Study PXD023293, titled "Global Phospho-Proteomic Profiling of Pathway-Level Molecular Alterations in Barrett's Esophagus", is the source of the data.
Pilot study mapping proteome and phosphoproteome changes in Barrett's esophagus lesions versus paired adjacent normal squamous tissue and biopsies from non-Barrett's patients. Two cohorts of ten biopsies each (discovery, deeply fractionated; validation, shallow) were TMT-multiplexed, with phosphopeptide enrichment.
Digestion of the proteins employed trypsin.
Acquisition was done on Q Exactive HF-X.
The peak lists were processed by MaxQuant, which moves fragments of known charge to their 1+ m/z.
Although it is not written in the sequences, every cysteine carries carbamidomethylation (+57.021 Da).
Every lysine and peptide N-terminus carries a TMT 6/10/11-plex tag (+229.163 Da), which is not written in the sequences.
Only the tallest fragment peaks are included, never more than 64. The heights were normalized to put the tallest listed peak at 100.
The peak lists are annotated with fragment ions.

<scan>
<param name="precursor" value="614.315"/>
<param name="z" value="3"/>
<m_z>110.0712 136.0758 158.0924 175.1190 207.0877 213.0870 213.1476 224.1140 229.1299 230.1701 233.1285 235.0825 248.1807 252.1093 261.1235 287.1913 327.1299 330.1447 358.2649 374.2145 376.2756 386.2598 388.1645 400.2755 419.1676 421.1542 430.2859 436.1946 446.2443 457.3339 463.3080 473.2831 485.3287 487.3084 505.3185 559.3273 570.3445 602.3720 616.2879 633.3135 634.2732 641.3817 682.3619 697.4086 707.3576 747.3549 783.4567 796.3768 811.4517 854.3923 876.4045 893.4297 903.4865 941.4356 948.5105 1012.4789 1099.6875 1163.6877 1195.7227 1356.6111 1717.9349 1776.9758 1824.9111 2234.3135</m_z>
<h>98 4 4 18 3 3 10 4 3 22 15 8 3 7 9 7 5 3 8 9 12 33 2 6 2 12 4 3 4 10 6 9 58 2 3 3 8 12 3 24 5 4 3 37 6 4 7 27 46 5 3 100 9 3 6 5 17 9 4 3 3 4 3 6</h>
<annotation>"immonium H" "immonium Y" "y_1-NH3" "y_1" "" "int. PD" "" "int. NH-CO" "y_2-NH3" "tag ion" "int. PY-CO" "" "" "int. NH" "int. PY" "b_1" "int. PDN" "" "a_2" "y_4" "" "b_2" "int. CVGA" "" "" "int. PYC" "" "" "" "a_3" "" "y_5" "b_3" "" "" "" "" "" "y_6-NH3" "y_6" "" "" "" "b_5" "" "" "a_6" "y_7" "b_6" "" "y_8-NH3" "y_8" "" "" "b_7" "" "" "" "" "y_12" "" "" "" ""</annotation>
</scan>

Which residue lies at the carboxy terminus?
Arginine, symbol R.

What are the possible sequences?
GVVPDNHPYCVGAAR [99%]

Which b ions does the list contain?
b1, b2, b3, b5, b6 and b7.

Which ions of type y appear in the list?
y1, y4, y5, y6, y7, y8 and y12.

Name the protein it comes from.
2-hydroxyacyl-CoA lyase 1 (HACL1, Q9UJ83), residues 252 to 266.

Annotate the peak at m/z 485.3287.
The identity of the m/z 485.3287 peak is b_3: the first 3 residues (GVV), charge 1+.